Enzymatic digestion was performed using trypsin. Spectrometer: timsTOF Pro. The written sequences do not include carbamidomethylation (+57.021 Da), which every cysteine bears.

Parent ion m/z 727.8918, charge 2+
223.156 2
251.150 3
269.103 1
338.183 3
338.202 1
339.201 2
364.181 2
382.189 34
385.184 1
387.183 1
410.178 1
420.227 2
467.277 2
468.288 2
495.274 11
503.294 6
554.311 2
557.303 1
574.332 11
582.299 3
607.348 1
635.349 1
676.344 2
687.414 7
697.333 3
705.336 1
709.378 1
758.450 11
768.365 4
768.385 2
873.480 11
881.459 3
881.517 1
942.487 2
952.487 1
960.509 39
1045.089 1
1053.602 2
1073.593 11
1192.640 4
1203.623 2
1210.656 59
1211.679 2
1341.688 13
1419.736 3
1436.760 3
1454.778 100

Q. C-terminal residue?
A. Residue: arginine (R).

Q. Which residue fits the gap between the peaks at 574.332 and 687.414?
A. The difference is 113.082, which corresponds to leucine or isoleucine (L/I), residue mass 113.084.

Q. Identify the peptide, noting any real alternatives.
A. LMHISDALATLNR
Estimated probability: 99%

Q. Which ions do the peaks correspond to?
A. 1454.778 [parent+] | 1210.656 [y11+] | 960.509 [y9+] | 382.189 [b3+] | 1341.688 [y12+] | 495.274 [b4+] | 873.480 [y8+] | 1073.593 [y10+] | 758.450 [y7+] | 574.332 [y5+] | 687.414 [y6+] | 503.294 [y4+] | 768.365 [b7+] | 1192.640 [y11-H2O+] | 582.299 [b5+] | 697.333 [b6+] | 251.150 [internal HI] | 338.183 [internal HIS] | 881.459 [b8+] | 467.277 [a4+] | 223.156 [internal HI-CO] | 364.181 [b3-H2O+] | 554.311 [a5+] | 942.487 [y9-H2O+] | 557.303 [y5-NH3+] | 952.487 [b9+]